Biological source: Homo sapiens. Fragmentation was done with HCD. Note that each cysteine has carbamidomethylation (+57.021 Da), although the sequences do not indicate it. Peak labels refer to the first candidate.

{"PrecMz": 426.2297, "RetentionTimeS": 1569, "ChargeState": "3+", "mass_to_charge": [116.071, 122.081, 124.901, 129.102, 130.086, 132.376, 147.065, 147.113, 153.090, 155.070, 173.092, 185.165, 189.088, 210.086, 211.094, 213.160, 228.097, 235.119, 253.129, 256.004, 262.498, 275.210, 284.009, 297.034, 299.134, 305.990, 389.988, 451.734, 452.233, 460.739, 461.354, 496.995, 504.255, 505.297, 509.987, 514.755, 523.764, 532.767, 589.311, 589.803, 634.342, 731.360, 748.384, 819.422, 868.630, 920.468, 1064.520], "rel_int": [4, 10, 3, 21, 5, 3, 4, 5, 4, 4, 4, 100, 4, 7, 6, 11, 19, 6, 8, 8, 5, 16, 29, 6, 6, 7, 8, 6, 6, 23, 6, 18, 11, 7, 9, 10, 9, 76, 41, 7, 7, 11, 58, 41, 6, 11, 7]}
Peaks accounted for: 147.113 (y1), 275.210 (y2), 505.297 (y4), 634.342 (y5), 748.384 (y6), 819.422 (y7), 920.468 (y8), 460.739 (y8²⁺), 504.255 (y9²⁺), 1064.520 (y10), 532.767 (y10²⁺), 589.311 (y11²⁺), 213.160 (b2), 129.102 (y1-H2O), 130.086 (y1-NH3), 731.360 (y6-NH3), 451.734 (y8-H2O²⁺), 523.764 (y10-H2O²⁺), 185.165 (a2), 173.092 (internal TA), 189.088 (internal ST), 452.233 (y8-H2O²⁺ isotope)
Likeliest peptide: VLGSTANETEKK (confidence 99%)
Mods: none
Calculated mass: 1275.6670 Da
Precursor mass error: +0.2 ppm
Matched intensity: 70%
Bond coverage: 10 of 11
Protein: Homeobox protein MOX-1 (MEOX1, P50221)
Protein positions: 136-147
Taxon: Homo sapiens
Precursor neutral mass: 1275.667 Da
Order not shown by the fragments: T9-E10